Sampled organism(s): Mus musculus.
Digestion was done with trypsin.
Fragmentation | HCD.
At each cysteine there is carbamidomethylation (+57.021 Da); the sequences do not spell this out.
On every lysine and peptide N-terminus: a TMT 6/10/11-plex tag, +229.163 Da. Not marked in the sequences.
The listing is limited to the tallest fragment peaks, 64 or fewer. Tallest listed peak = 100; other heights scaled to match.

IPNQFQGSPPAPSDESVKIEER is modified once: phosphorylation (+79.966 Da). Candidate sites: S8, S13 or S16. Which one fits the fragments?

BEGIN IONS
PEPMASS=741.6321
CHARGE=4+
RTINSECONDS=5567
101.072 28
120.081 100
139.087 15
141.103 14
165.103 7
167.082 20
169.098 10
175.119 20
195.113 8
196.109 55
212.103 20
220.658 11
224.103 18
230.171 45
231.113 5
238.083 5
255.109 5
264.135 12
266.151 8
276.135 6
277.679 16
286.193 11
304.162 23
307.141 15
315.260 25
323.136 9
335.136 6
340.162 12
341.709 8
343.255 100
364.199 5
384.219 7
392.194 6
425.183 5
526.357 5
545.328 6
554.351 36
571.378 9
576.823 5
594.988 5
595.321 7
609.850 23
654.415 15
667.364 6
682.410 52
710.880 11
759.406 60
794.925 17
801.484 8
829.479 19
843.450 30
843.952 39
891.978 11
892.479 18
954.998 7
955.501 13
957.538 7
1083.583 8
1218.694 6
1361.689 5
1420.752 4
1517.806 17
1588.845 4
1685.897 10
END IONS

The modified residue is S8: IPNQFQGS(ph)PPAPSDESVKIEER. Checked against y11^2+ at 759.406, y13^2+ at 843.450 and y11 at 1517.806: S8 fits, no fit for S13. It is S8, and not S16, that fits y8^2+ at 609.850, y11^2+ at 759.406 and y13^2+ at 843.450.

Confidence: high, 99%
Matched peaks: 343.255 [b1] | 120.081 [immonium F] | 759.406 [y11^2+] | 682.410 [b4] | 230.171 [cleaved tag] | 843.952 [y13^2+ 13C] | 554.351 [b3] | 843.450 [y13^2+] | 101.072 [immonium Q] | 315.260 [a1] | 304.162 [y2] | 609.850 [y8^2+] | 175.119 [y1] | 212.103 [int. PN] | 829.479 [b5] | 892.479 [y14^2+ 13C] | 1517.806 [y11] | 794.925 [y12^2+] | 654.415 [a4] | 141.103 [int. PA-CO] | 955.501 [y16-H3PO4^2+ 13C] | 340.162 [int. PNQ] | 891.978 [y14^2+] | 710.880 [y10^2+] | 169.098 [int. PA] | 1685.897 [y13] | 801.484 [a5] | 1083.583 [b8-H3PO4] | 195.113 [int. PP] | 266.151 [int. PPA] | 957.538 [b6] | 954.998 [y16-H3PO4^2+] | 595.321 [y14^3+ 13C] | 1218.694 [y8] | 545.328 [y7^2+] | 667.364 [y9^2+] | 276.135 [int. QF] | 594.988 [y14^3+] | 526.357 [a3] | 1420.752 [y10] | 1588.845 [y12]